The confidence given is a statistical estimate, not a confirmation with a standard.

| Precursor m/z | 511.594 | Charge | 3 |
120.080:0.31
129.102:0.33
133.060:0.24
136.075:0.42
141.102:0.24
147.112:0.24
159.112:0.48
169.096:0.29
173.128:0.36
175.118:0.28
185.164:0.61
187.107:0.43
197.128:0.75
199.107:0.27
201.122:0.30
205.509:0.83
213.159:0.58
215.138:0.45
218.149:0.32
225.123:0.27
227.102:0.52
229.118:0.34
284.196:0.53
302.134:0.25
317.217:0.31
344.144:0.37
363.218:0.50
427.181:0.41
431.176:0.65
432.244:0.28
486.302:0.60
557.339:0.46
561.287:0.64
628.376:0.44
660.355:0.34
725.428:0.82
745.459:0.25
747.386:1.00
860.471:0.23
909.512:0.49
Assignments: 129.102 = y1-H2O, 147.112 = y1, 159.112 = y3(2+), 201.122 = y2-NH3, 215.138 = a2, 218.149 = y2, 225.123 = b2-H2O, 302.134 = internal-SDV, 317.217 = y3, 344.144 = internal-DVE, 427.181 = b4-H2O, 431.176 = internal-SDVE, 432.244 = y4, 561.287 = y5, 660.355 = y6, 747.386 = y7, 860.471 = y8
ID: EISDVEISVEDVAK (0.99)
Modifications: none
Explained intensity: 39%
Protein: Titin (Ttn, A2ASS6)
Location: 3514-3527
Observed mass: 1531.760 Da
Order not shown by the fragments: E1-E6

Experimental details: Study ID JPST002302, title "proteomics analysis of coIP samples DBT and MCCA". organism=Mus musculus. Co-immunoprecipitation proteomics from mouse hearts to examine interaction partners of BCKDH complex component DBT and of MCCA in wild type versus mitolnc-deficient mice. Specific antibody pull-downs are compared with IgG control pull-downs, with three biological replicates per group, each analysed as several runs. The sample: genotype: wild type; treatment: anti-MCCA antibody pull-down. The peptides come from proteins digested with trypsin. Fragmentation: HCD; instrument: Q Exactive.